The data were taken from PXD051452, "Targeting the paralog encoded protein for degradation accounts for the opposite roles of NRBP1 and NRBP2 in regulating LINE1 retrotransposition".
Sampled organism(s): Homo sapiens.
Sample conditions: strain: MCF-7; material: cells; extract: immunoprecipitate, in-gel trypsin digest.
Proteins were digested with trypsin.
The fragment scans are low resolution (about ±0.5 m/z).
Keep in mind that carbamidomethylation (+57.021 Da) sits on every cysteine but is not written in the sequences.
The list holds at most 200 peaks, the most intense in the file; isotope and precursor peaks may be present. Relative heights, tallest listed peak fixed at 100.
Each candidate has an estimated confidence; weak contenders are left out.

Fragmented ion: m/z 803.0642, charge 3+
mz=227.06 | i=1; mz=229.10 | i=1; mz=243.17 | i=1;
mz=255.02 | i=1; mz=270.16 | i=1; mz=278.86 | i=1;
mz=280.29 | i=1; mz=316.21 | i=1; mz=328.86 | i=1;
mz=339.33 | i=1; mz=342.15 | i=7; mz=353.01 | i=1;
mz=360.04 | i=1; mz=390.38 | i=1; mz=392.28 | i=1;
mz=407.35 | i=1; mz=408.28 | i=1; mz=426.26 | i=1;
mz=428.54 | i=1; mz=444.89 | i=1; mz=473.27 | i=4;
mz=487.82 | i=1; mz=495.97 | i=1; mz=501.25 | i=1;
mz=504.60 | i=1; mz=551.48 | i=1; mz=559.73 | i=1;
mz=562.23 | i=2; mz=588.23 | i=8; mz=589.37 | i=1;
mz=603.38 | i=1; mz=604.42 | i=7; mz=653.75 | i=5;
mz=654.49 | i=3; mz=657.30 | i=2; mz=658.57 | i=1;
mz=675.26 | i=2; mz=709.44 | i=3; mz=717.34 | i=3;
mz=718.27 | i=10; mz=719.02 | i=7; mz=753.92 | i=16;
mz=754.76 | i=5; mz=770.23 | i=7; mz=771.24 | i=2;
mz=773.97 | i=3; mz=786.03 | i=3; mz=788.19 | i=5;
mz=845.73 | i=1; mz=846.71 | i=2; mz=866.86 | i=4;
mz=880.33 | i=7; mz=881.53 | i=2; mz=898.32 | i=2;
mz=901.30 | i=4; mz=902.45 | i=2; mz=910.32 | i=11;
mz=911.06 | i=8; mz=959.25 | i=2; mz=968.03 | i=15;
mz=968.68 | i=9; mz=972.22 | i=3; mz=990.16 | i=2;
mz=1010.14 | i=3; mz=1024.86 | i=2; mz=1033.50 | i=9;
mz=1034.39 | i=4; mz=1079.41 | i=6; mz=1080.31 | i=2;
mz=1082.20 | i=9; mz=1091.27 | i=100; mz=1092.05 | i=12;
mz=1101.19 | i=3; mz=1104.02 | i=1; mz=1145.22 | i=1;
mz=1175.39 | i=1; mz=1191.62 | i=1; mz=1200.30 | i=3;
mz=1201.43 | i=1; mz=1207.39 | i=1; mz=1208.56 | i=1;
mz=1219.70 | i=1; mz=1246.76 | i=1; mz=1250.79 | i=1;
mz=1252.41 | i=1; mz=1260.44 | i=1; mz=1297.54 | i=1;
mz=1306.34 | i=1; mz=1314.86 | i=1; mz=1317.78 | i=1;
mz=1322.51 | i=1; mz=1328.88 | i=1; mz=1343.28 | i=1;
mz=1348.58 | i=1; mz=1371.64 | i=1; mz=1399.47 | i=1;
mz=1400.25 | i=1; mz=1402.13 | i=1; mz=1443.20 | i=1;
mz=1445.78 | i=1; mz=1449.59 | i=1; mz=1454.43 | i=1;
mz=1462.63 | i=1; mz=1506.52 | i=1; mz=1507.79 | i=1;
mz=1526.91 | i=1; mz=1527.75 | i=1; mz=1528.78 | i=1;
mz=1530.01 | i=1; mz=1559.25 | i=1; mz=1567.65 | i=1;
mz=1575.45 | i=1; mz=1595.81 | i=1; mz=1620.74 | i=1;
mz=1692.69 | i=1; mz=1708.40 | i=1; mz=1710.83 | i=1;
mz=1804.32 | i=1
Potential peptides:
1) [Delta:H(2)C(2)]-SLDMDSIIAEVKAQYEDIANR (prob. 85%)
Monoisotopic mass: 2406.1737 Da; Share of listed intensity explained: 61%; From protein: Keratin, type II cytoskeletal 8 (KRT8, P05787); Species: Homo sapiens; Stretches of unproven order: S1-L2, M4-S6, A13-Q14, E16-R21
Labelled peaks: 1091.27 y19^2, 753.92 y13^2, 968.03 b17^2 or y17^2, 910.32 b16^2 or y16^2, 718.27 y12^2, 1082.20 y19-H2O^2, 1033.50 y18^2, 604.42 y10^2, 880.33 y7, 770.23 b7-H2O, 1079.41 y9, 653.75 y11^2, 788.19 b7, 866.86 y15^2, 972.22 b9, 709.44 y12-H2O^2, 717.34 y6, 771.24 b7-H2O isotope, 657.30 b6-H2O, 1080.31 y9 isotope